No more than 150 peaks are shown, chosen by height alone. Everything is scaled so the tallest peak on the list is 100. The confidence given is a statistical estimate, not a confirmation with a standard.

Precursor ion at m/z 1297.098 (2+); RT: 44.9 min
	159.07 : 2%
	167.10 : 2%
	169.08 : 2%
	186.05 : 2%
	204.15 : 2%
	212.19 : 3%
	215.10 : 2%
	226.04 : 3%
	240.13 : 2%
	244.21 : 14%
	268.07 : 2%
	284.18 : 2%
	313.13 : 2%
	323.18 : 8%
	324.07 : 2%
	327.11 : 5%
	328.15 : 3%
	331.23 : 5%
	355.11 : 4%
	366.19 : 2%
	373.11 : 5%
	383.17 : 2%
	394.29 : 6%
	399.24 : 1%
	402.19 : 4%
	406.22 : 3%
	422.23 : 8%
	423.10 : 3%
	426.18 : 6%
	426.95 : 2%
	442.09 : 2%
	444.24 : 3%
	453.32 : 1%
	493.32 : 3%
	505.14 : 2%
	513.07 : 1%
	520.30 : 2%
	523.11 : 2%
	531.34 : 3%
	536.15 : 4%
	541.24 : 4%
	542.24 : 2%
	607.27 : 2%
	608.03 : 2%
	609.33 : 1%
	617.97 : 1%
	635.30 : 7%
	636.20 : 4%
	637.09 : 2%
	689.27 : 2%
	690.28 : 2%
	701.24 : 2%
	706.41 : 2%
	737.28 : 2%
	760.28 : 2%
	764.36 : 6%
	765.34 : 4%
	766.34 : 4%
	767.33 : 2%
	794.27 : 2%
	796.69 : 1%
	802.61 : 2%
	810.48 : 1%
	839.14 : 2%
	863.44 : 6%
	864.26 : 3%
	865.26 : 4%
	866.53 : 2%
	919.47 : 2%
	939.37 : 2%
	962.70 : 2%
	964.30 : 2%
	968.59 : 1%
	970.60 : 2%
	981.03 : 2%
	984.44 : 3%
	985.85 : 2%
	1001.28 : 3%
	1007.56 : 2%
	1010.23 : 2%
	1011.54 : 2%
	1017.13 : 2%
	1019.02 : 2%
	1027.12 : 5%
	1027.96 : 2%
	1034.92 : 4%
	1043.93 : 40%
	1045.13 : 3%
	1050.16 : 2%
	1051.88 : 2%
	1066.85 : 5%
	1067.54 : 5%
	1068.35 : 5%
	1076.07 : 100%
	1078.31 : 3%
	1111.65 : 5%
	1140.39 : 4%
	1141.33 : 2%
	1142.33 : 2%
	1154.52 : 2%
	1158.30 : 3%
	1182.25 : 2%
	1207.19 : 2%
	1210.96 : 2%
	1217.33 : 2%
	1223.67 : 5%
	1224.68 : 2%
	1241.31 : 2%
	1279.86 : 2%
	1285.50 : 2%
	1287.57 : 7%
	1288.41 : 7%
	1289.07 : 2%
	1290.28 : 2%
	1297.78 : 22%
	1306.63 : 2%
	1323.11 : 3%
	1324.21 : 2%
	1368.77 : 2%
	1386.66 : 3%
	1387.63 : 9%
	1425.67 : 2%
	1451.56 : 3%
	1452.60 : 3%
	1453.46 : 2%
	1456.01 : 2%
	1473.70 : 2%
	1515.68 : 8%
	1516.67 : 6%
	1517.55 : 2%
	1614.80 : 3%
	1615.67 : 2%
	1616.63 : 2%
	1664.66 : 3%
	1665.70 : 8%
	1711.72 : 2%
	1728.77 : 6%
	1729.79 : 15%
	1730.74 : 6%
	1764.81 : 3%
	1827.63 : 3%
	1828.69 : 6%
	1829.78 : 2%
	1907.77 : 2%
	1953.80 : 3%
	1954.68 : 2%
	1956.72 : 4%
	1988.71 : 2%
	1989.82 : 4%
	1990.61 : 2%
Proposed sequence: ASVDAPPQVNVEVFC[+57.0215]NTSM[+15.9949]EASPK [secure]
Modified residues: carbamidomethylation on C15 and oxidation on M19; Calculated mass: 2592.1836 Da; Cleavages seen: 16 of 23; Protein: MAP7 domain-containing protein 3 (MAP7D3, Q8IWC1); Protein positions: 301-324; Taxon: Homo sapiens; Residues the ladder does not order: A1-D4, P7-Q8, C15-N16, S18-M19, P23-K24
Explained peaks:
b3-H2O	240.13
y2	244.21
y3	331.23
b4-H2O	355.11
b4	373.11
y4	402.19
b5-H2O	426.18
b5	444.24
y5	531.34
b6	541.24
y7	765.34
b8	766.34
b8 isotope	767.33
y8	866.53
y18++	1027.12
y10	1140.39
y10 isotope	1141.33
y11	1287.57
b13	1306.63
y12	1386.66
y13	1515.68
y13 isotope	1516.67
y14	1614.80
y14 isotope	1615.67
y15	1728.77

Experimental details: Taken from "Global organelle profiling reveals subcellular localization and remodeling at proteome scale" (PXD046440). The study covers Homo sapiens and Human coronavirus OC43. Recorded for this sample: strain: HEK293; material: cells. Protease: trypsin. Run on Orbitrap Fusion Lumos, fragmented with HCD. Fragments were measured at unit resolution, so match them within 0.5 m/z.